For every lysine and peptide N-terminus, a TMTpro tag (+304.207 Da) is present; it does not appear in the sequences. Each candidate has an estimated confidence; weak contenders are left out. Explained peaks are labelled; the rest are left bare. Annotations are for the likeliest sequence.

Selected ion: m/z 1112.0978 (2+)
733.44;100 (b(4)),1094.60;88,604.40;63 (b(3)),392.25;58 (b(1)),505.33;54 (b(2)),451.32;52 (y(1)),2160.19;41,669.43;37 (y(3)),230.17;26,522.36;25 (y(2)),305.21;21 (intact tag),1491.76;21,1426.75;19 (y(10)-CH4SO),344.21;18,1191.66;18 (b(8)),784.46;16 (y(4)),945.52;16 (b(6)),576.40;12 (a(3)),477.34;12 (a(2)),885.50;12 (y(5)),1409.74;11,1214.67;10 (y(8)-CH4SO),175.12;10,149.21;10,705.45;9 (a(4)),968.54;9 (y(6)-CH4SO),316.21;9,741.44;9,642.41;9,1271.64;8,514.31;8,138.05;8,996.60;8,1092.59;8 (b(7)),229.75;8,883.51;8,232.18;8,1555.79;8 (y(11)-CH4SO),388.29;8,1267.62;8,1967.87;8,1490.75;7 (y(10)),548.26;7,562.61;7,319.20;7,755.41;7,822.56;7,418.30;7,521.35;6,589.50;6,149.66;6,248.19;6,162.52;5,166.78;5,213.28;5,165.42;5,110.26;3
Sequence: SLVEPDFVM[Oxidation]TDFAK, 0.99
Molecular formula: C89[13C]14H161N17[15N]4O30S
Theoretical neutral mass: 2222.1790 Da
Share of listed intensity explained: 58%
Backbone bonds with an ion: 12 of 13
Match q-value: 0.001
Source protein: Ubiquitin-like modifier-activating enzyme 1 (Uba1, Q02053)
Neutral mass: 2222.181 Da
Specificity: one end was not made by the enzyme

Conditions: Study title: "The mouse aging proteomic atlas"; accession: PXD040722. The sample was obtained from Mus musculus. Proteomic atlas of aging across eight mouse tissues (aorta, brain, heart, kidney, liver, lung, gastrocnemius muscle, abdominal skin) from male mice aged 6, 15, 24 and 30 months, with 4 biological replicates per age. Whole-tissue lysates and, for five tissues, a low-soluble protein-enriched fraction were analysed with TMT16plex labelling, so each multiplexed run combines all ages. Sample details: strain: C57BL/6J; genotype: wild type; mixed in run: ages 6, 15, 24 and 30 months. Enzymatic digestion was performed using trypsin. Spectra from Orbitrap Fusion Lumos.